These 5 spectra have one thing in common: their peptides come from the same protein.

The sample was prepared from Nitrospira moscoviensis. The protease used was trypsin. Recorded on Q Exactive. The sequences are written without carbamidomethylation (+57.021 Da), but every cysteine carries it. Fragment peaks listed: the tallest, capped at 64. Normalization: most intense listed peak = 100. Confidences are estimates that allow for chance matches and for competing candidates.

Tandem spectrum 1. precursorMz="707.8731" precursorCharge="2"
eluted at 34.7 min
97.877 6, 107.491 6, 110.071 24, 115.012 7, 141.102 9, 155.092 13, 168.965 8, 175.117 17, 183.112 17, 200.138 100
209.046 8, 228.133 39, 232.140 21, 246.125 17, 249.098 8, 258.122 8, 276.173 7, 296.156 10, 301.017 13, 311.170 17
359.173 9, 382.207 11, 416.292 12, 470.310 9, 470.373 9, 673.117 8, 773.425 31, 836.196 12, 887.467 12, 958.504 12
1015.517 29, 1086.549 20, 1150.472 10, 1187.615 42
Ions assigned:
175.12: y1 +R
416.29: y3 +IK
773.43: y6 +PME
887.47: y7 +N
958.50: y8 +A
1015.52: y9 +G
1086.55: y10 +A
1187.62: y11 +T
228.13: b2 +NI
311.17: b3-H2O
382.21: b4-H2O
200.14: a2
ID: NITAGANPMEIKR 0.99

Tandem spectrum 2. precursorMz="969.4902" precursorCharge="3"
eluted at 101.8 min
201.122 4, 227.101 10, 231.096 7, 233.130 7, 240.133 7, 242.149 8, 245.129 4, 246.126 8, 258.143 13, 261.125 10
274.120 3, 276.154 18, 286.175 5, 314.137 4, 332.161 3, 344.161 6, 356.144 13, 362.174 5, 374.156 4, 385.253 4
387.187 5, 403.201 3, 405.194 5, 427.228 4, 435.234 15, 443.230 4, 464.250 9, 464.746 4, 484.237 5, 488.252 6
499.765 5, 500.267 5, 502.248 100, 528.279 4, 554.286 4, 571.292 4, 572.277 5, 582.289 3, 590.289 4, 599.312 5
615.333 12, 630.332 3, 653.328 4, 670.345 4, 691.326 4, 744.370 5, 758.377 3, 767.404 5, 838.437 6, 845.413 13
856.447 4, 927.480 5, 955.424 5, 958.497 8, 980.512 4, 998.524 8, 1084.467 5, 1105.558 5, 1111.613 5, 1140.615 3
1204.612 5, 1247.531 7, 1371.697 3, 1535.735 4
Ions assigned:
276.15: y2 +EK
405.19: y3 +E
502.25: y4 +P
615.33: y5 +I
744.37: y6 +E
845.41: y7 +T
958.50: y8 +I
1105.56: y9 +M(ox)
1204.61: y10 +V
1535.74: y13 +TTE
286.18: b3 +TAL
528.28: b5 +QN
599.31: b6 +A
670.35: b7 +A
856.45: b9 +SV
927.48: b10 +A
998.52: b11 +A
1111.61: b12 +L
1371.70: b14 +M(ox)L
258.14: y2-H2O
387.19: y3-H2O
484.24: y4-H2O
1140.62: y10-CH4SO
582.29: b6-NH3
653.33: b7-NH3
838.44: b9-H2O
980.51: b11-H2O
227.10: int(PE)
231.10: int(TE)
233.13: int(LM(ox)-CO)
242.15: int(LQ)
261.13: int(LM(ox))
332.16: int(ALM(ox))
344.16: int(M(ox)LT-H2O)
356.14: int(PEE)
362.17: int(M(ox)LT)
403.20: int(AALM(ox))
427.23: int(ALQN)
ID: TALQNAASVAALM(ox)LTTEVM(ox)ITEIPEEK 0.99

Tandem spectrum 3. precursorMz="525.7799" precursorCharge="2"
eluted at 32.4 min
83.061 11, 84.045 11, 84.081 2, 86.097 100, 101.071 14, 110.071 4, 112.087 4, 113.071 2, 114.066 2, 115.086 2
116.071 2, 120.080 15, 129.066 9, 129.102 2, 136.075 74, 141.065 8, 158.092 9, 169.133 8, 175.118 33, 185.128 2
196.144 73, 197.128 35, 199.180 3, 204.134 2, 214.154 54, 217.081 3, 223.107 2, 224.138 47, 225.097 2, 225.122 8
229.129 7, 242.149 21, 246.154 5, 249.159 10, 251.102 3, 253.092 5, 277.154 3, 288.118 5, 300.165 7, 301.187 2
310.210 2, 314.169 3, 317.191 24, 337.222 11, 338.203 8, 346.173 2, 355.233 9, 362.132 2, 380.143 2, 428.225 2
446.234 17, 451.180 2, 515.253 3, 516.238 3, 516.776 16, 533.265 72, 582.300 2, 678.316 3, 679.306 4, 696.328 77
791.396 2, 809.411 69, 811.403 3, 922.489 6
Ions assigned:
175.12: y1 +R
246.15: y2 +A
317.19: y3 +A
446.23: y4 +E
533.27: y5 +S
696.33: y6 +Y
809.41: y7 +L
922.49: y8 +L
242.15: b2 +QL
355.23: b3 +L
158.09: y1-NH3
229.13: y2-NH3
300.17: y3-NH3
428.23: y4-H2O
515.25: y5-H2O
516.24: y5-NH3
678.32: y6-H2O
679.31: y6-NH3
791.40: y7-H2O
224.14: b2-H2O
225.12: b2-NH3
337.22: b3-H2O
338.20: b3-NH3
101.07: a1
214.15: a2
516.78: prec-H2O^2+
217.08: int(SE)
223.11: int(YS-CO)
249.16: int(LY-CO)
251.10: int(YS)
277.15: int(LY)
288.12: int(SEA)
362.13: int(YSE-H2O)
380.14: int(YSE)
451.18: int(YSEA)
84.05: imm. E-H2O
86.10: imm. L/I
112.09: imm. R-NH3
136.08: imm. Y
ID: QLLYSEAAR 0.99

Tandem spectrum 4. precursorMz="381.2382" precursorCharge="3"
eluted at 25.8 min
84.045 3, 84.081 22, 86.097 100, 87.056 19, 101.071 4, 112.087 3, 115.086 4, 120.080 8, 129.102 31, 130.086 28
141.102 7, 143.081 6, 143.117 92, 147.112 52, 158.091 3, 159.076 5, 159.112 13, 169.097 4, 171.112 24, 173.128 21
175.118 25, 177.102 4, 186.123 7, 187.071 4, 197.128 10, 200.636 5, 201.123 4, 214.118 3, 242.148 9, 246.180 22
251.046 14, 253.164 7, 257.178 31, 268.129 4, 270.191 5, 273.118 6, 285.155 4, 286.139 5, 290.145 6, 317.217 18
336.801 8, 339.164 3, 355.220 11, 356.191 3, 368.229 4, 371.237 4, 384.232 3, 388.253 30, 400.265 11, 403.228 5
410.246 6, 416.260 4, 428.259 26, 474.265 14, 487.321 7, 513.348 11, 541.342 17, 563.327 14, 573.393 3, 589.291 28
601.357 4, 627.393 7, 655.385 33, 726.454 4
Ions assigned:
147.11: y1 +K
246.18: y2 +V
317.22: y3 +A
159.11: y3^2+
388.25: y4 +A
487.32: y5 +V
270.19: b2 +LR
428.26: b4 +GT
541.34: b5 +L
655.39: b6 +N
129.10: y1-H2O
130.09: y1-NH3
253.16: b2-NH3
410.25: b4-H2O
400.27: a4
513.35: a5
627.39: a6
115.09: int(AA-CO)
143.08: int(AA)
143.12: int(VA-CO)
159.08: int(GT)
171.11: int(VA)
186.12: int(NV-CO)
214.12: int(NV)
242.15: int(VAA)
285.16: int(NVA)
356.19: int(NVAA)
84.08: imm. K-NH3
86.10: imm. L/I
87.06: imm. N
112.09: imm. R-NH3
ID: LRGTLNVAAVK 0.99

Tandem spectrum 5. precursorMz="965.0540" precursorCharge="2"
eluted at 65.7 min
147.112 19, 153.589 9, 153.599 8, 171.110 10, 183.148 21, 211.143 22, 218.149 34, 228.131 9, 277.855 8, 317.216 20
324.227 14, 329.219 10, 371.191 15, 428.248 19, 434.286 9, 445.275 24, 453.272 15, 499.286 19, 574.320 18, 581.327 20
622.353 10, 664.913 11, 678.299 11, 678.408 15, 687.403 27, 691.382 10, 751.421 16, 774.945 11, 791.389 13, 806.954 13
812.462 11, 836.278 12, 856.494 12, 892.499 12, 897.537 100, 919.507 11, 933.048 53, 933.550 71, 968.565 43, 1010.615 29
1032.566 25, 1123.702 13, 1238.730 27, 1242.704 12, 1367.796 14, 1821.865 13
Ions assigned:
147.11: y1 +K
218.15: y2 +A
317.22: y3 +V
445.28: y4 +Q
574.32: y5 +E
687.40: y6 +L
897.54: y8 +PI
1010.62: y9 +L
1123.70: y10 +L
1238.73: y11 +D
329.22: b3 +KIS
691.38: b6 +SM(ox)K
919.51: b8 +DL
1032.57: b9 +L
1242.70: b11 +PI
678.41: b12^2+ +L
806.95: b14^2+ +EQ
856.49: b15^2+ +V
428.25: y4-NH3
892.50: y16-NH3^2+
499.29: b5-CH4SO
171.11: int(VA)
183.15: int(LP-CO)
211.14: int(LP)
324.23: int(LLP)
371.19: int(LEQ)
453.27: int(PILE)
581.33: int(PILEQ)
ID: KISSM(ox)KDLLPILEQVAK 0.99

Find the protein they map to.
Chaperonin GroEL (groEL, A0A0K2G9S5).

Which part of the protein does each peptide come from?
QLLYSEAAR (4-12), NITAGANPMEIKR (105-117), KISSMKDLLPILEQVAK (225-241), LRGTLNVAAVK (266-276), TALQNAASVAALMLTTEVMITEIPEEK (501-527).

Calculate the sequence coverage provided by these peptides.
77 of 545 amino acid residues (14%).